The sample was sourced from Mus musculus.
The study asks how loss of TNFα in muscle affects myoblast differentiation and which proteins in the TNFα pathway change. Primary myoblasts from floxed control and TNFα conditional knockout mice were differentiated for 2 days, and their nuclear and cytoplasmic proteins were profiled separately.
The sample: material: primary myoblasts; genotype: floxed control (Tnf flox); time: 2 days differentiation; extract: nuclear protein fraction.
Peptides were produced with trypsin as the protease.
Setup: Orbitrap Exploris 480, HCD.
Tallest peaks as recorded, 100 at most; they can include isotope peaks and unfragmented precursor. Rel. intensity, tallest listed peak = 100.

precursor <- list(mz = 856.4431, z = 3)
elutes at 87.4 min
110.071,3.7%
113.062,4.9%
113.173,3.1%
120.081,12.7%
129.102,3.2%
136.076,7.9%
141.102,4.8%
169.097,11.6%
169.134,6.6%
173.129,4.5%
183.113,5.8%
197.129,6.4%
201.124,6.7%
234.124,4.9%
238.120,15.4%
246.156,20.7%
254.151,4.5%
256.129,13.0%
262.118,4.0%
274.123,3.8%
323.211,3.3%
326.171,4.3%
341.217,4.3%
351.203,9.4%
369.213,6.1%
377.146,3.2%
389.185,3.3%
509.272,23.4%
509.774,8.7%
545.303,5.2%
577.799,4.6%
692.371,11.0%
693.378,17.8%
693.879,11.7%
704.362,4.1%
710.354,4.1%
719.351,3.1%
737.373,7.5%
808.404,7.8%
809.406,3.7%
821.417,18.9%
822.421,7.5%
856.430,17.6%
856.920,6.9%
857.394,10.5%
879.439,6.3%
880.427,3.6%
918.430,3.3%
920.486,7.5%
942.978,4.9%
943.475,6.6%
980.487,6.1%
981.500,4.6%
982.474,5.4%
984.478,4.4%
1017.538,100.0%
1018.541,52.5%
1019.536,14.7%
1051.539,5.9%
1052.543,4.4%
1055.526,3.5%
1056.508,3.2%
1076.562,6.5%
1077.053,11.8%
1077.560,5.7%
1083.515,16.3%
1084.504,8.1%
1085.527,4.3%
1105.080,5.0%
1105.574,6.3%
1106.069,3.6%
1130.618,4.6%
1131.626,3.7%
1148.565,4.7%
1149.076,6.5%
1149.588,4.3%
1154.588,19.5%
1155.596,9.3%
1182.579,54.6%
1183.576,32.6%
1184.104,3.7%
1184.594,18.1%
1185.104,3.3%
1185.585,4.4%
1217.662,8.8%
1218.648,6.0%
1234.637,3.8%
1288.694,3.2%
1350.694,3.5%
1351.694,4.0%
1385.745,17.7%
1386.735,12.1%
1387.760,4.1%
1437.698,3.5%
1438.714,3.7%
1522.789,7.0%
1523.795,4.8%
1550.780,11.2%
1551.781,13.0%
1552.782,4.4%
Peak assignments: none
Putative peptide: no confident match
Neutral mass: 2566.307 Da